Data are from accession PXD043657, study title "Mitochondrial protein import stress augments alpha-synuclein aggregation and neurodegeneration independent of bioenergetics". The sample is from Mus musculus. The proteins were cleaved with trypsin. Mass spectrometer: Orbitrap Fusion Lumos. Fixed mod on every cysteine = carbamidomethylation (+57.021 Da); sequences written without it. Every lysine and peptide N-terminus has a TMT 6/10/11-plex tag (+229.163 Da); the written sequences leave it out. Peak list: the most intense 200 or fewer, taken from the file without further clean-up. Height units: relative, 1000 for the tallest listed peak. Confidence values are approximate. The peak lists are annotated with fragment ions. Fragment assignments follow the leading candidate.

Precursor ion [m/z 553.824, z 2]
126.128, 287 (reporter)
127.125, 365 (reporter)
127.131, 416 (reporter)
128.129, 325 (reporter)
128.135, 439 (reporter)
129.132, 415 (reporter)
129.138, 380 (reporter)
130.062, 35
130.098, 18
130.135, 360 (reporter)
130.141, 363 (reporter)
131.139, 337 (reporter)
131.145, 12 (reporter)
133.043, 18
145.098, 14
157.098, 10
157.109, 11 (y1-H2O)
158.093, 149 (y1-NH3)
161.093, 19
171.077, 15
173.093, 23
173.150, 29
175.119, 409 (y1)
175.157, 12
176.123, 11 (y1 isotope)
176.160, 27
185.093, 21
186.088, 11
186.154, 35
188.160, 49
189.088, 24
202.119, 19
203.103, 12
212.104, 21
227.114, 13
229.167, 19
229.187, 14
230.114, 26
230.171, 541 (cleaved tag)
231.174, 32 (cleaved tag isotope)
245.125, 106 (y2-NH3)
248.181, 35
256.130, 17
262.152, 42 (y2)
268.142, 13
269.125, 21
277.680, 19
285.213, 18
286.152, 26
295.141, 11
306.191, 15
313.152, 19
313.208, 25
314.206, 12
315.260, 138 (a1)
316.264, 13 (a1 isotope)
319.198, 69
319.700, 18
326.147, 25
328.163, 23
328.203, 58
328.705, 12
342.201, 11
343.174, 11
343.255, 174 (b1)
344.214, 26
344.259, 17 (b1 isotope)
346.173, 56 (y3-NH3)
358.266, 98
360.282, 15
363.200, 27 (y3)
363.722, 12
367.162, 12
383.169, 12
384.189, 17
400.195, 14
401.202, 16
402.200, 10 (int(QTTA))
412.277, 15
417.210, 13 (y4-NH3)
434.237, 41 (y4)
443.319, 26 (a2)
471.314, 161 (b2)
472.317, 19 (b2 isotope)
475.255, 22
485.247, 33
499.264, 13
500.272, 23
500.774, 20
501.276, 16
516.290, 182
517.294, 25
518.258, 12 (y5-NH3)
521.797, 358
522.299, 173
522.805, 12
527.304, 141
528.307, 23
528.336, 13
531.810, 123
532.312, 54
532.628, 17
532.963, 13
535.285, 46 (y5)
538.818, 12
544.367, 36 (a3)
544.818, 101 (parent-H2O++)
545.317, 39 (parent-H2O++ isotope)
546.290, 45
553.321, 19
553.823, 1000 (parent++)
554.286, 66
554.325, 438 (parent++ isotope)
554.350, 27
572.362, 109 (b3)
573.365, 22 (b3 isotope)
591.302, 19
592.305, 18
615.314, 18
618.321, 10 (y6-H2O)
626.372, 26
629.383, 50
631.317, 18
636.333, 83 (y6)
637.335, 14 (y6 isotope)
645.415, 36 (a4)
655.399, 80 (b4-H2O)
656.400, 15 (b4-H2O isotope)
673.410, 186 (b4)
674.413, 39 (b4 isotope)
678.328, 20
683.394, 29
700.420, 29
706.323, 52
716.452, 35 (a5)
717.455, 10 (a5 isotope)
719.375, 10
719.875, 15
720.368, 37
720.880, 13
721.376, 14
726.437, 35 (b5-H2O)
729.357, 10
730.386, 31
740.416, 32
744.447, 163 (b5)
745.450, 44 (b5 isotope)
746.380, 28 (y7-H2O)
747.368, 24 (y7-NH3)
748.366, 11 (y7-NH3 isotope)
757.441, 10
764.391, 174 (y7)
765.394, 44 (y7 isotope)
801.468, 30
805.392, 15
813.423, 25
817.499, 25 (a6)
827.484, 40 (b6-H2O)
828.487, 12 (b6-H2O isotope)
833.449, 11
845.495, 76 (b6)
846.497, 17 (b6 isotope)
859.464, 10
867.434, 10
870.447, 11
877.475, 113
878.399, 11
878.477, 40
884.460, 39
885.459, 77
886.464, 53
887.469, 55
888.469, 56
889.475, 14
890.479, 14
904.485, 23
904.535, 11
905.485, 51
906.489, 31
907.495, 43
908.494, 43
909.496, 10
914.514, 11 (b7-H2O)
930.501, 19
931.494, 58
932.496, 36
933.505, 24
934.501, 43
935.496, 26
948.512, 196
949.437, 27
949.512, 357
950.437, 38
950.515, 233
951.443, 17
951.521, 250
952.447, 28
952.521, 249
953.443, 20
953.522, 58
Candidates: {"LQTTATSR": 0.99}
Modifications: only the fixed ones
Formula: C43[13C]4H84N13[15N]O16
Monoisotopic mass: 1105.6294 Da
Bond coverage: 7 of 7
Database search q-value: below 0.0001
Measured neutral mass: 1105.633 Da
Residues whose order the peaks leave open: none
Probably co-isolated: M(+15.99)VDVGGQR, charge 2, m/z 553.80; its peaks: y5 516.29, b3 591.30, y6 631.32, y7 730.39